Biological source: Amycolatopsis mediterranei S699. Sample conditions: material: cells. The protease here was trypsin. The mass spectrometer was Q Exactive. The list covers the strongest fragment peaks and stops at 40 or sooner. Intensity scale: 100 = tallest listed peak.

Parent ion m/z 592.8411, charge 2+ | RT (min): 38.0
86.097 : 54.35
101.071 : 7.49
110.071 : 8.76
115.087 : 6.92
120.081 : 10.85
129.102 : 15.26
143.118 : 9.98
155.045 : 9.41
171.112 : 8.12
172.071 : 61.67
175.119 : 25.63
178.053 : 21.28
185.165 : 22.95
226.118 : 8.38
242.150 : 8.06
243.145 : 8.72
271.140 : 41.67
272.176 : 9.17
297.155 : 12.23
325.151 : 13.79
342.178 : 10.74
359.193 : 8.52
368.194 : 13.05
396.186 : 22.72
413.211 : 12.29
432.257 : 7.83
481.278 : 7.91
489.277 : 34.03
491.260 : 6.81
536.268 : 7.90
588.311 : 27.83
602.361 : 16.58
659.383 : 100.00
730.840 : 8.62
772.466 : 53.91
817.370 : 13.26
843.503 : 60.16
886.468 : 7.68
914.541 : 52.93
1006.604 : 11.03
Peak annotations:
175.119  y1 +R
432.257  y4 +GTV
489.277  y5 +G
602.361  y6 +L
659.383  y7 +G
772.466  y8 +L
843.503  y9 +A
914.541  y10 +A
172.071  b2 +GN
271.140  b3 +V
342.178  b4 +A
413.211  b5 +A
155.045  b2-17
325.151  b4-17
396.186  b5-17
243.145  a3
143.118  internal VA-28
171.112  internal VA
242.150  internal VAA
86.097  imm. L/I
Plausible peptides:
1. GNVAALGLGGTVR (confidence 99%)
Modifications: none
Precursor mass error: +0.3 ppm
Explained intensity: 72%
Bonds covered: 9 of 12
Protein's organism: Amycolatopsis mediterranei
Neutral mass: 1183.668 Da
Residues the ladder does not order: G1-N2, G10-V12